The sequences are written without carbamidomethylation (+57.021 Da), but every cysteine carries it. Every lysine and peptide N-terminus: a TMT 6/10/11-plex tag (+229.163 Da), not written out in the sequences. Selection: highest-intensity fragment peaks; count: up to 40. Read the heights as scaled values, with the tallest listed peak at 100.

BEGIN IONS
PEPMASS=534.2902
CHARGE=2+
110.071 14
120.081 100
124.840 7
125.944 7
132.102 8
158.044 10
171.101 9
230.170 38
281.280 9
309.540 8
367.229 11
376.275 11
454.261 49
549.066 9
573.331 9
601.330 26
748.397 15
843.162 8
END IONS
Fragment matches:
132.10 y1 +I
367.23 b1 +H
454.26 b2 +S
601.33 b3 +F
748.40 b4 +F
573.33 a3
110.07 H immonium
120.08 F immonium
230.17 cleaved tag
Hits:
1. HSFFSTI, high
Molecular formula: C48[13C]4H75N10[15N]O13
Calculated mass: 1066.5650 Da
Precursor error: +0.8 ppm
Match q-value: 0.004
Protein: Ribosomal protein S6 kinase alpha-3 (RPS6KA3, P51812)
Protein positions: 324-330
Species: Homo sapiens
Observed mass: 1066.566 Da
Peptide ends: one end was not made by the enzyme
Residues the ladder does not order: S5-T6

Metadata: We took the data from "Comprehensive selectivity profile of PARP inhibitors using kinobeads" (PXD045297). The sample analysed here came from Homo sapiens. Kinobeads competition pull-down with PARP inhibitors (olaparib, talazoparib, niraparib) in a lysate mix of human cell lines and placenta, in a 9-point dose-response with TMT quantification. The aim is to find kinase off-targets of each inhibitor. Experimental condition: material: lysate mix of HEK293, K-562, HepG2 cells and placenta; method: kinobeads pull-down, TMT labelled. The protease used was trypsin.